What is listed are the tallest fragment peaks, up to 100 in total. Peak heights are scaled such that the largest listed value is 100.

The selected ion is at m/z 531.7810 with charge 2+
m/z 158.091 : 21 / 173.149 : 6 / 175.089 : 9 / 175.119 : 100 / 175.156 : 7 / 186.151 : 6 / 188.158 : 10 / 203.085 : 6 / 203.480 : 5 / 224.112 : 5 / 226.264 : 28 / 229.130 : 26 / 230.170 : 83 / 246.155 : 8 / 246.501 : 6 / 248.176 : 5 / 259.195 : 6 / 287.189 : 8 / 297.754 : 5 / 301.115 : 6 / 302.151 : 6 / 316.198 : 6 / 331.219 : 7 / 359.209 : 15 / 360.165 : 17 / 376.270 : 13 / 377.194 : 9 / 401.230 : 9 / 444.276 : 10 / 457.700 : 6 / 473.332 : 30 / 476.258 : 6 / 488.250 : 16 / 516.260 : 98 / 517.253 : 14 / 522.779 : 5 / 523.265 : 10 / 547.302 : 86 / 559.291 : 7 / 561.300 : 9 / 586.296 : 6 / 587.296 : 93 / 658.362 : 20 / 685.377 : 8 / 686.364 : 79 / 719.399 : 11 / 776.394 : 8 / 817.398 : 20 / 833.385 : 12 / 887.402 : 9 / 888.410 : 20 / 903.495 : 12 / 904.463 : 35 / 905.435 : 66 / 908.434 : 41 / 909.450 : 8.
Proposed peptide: [+229.1629]-GNDAVMAR (99%)
PTMs: a TMT 6/10/11-plex tag on the N-terminus
Molecular formula: C40[13C]4H76N13[15N]O14S
Monoisotopic mass: 1061.5491 Da
Mass error: -1.5 ppm
Backbone bonds with an ion: 7 of 7
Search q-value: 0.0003
Source protein: Cytoplasmic aconitate hydratase (ACO1, P21399)
Residues: 714-721
Measured neutral mass: 1061.547 Da
Labelled peaks:
158.091,y1-NH3
175.089,int MA-CO
175.119,y1
203.085,int MA
229.130,y2-NH3
230.170,tag ion
246.155,y2
259.195,a1
287.189,b1
301.115,int NDA
302.151,int AVM
360.165,y3-NH3
377.194,y3
401.230,b2
476.258,y4
516.260,b3
522.779,p-H2O++
523.265,p-NH3++
547.302,y5
587.296,b4
686.364,b5
817.398,b6

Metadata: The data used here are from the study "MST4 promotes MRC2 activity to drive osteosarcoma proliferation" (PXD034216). The sample is from Homo sapiens. Experimental condition: strain: SaOS-2; material: osteosarcoma cells; tmt mix: MST4 overexpression and empty vector control, three replicates each. The enzyme used for digestion was trypsin. How were the spectra acquired? On Orbitrap Fusion, using HCD.